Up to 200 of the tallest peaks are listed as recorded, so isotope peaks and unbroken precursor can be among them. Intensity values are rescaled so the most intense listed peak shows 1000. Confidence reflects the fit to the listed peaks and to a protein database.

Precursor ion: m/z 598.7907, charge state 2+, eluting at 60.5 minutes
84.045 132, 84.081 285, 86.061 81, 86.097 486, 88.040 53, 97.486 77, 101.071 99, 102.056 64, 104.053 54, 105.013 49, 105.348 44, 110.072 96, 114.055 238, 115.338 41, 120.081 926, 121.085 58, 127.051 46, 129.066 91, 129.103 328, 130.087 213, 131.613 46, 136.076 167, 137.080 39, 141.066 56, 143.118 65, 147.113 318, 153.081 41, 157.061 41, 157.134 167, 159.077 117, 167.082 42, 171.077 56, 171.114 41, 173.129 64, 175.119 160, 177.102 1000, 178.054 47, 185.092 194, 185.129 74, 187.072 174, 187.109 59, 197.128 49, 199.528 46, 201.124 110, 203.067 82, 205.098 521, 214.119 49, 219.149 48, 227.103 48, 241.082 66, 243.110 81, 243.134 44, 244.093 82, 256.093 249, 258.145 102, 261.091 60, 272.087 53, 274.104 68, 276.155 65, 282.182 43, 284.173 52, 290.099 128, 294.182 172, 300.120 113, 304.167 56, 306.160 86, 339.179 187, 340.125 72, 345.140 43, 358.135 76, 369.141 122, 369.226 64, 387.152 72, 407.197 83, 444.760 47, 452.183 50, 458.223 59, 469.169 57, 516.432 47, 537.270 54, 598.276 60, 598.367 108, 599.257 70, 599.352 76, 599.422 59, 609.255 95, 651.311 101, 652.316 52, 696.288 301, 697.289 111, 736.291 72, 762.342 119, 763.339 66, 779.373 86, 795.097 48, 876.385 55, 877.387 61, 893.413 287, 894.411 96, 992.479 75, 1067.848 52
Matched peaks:
m/z 177.10: a2
m/z 120.08: immonium F
m/z 205.10: b2
m/z 129.10: y1-18
m/z 147.11: y1
m/z 893.41: y7
m/z 84.08: immonium K-17
m/z 130.09: y1-17
m/z 294.18: y2
m/z 84.05: immonium E-18
m/z 762.34: y6-17
m/z 651.31: y5
m/z 101.07: immonium Q
m/z 894.41: y7 iso1
m/z 779.37: y6
m/z 358.14: int NNE
m/z 992.48: y8
m/z 340.13: int NNE-18
m/z 763.34: y6-17 iso1
m/z 102.06: immonium E
m/z 877.39: y7-17 iso1
m/z 121.09: immonium F iso1
m/z 304.17: b3
m/z 876.39: y7-17
m/z 537.27: y4
m/z 652.32: y5 iso1
Top candidate: GFVNQNNEFK - 99%
Mods: none
Chemical formula: C53H77N15O17
Backbone bonds with an ion: 7 of 9
Observed mass: 1195.567 Da
Order taken from the database: G1-F2, N7-E8

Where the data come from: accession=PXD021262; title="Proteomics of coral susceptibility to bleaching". Conditions of this sample: organism: Montipora capitata; material: coral tissue and skeletal matrix. The proteins underwent trypsin digestion. Instrument and fragmentation method: Q Exactive, HCD.